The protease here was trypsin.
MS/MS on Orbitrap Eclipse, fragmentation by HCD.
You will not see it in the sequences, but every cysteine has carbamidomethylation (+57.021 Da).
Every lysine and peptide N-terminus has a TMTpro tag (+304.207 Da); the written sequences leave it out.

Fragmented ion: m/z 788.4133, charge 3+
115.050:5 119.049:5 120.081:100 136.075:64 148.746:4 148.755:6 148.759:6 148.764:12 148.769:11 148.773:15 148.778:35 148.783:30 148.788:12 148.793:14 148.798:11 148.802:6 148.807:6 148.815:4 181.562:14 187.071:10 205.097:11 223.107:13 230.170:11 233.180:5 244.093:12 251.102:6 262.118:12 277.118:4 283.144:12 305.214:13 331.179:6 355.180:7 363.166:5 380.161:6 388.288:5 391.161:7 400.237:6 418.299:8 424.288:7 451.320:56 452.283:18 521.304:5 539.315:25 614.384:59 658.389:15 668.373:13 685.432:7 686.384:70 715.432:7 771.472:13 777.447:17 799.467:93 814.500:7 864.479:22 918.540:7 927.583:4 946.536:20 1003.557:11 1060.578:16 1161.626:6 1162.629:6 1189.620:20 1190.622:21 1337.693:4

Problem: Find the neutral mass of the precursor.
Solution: It is 2362.218 Da, since (m/z − 1.00728) × 3 gives that value.

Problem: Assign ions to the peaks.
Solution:
y1 +K: 451.320
y2 +Y: 614.384
y3 +Y: 777.447
y4 +S: 864.479
b1 +F: 452.283
b2 +S: 539.315
b3 +F: 686.384
b4 +L: 799.467
b5 +F: 946.536
b6 +G: 1003.557
b7 +G: 1060.578
b8 +E: 1189.620
b2-H2O: 521.304
b3-H2O: 668.373
a1: 424.288
a3: 658.389
a4: 771.472
a5: 918.540
a8: 1161.626
internal-GG: 115.050
internal-GE: 187.071
internal-FG: 205.097
internal-YS-CO: 223.107
internal-GGE: 244.093
internal-YS: 251.102
internal-FGG: 262.118
internal-EF: 277.118
internal-FGGE: 391.161
imm F: 120.081
imm Y: 136.075
cleaved tag: 305.214
a8 M+1: 1162.629
b8 M+1: 1190.622

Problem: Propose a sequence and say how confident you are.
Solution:
1) FSFLFGGEFYSYYK - firm, 99%

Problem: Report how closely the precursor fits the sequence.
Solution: m/z calculated: 788.4130. Resulting error: +0.4 ppm.

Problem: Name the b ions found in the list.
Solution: b1, b2, b3, b4, b5, b6, b7 and b8.

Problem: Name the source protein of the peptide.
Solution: Calcium homeostasis endoplasmic reticulum protein (CHERP, Q8IWX8), residues 44 to 57.